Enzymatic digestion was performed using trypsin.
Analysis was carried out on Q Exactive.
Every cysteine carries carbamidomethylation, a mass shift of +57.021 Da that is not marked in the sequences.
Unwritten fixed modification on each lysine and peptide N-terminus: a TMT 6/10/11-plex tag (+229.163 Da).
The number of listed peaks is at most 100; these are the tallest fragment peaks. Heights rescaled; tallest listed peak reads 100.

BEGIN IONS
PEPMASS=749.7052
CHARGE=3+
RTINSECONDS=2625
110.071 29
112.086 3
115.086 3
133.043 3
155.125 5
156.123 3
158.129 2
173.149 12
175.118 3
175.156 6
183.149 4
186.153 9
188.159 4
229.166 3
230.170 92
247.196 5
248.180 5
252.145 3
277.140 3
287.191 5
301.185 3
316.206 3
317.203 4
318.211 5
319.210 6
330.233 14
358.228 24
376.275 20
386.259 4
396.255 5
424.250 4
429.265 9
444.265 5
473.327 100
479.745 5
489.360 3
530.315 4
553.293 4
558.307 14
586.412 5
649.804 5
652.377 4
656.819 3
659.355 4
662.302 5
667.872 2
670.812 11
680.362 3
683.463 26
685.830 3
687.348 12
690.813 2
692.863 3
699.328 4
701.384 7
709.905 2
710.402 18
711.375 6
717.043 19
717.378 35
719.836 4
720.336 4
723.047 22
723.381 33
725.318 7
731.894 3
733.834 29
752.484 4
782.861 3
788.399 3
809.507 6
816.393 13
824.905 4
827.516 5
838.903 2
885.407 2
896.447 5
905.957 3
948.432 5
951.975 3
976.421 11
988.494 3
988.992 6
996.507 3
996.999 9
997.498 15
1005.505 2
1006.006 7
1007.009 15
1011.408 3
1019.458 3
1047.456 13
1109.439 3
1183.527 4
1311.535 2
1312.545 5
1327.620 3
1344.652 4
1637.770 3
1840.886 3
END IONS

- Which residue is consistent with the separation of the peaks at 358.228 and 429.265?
  The difference is 71.037, which corresponds to alanine (A), residue mass 71.037.

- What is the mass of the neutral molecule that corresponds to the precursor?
  Subtract 1.00728 from the m/z and multiply the result by 3: 2246.094 Da.

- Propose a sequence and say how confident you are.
  QAEEECAHRGS[Phospho]PLPK
Confidence: 0.99

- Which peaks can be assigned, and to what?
  473.327 = y2, 230.170 = cleaved tag, 717.378 = precursor-H3PO4³⁺ M+1, 110.071 = imm. H, 733.834 = b11-H3PO4²⁺, 683.463 = y4, 358.228 = b1, 376.275 = y1, 717.043 = precursor-H3PO4³⁺, 330.233 = a1, 558.307 = b3, 816.393 = b5, 1047.456 = b7, 687.348 = b4, 670.812 = b9²⁺, 976.421 = b6, 429.265 = b2, 809.507 = y6-H3PO4, 662.302 = b9-NH3²⁺, 948.432 = a6, 896.447 = y14-H3PO4²⁺, 586.412 = y3, 659.355 = a4, 699.328 = b10²⁺, 752.484 = y5-H3PO4, 530.315 = a3, 788.399 = a5, 731.894 = y11-H3PO4²⁺, 112.086 = imm. R-NH3, 133.043 = imm. C(cam), 1019.458 = a7, 838.903 = b13-H3PO4²⁺, 690.813 = b10-NH3²⁺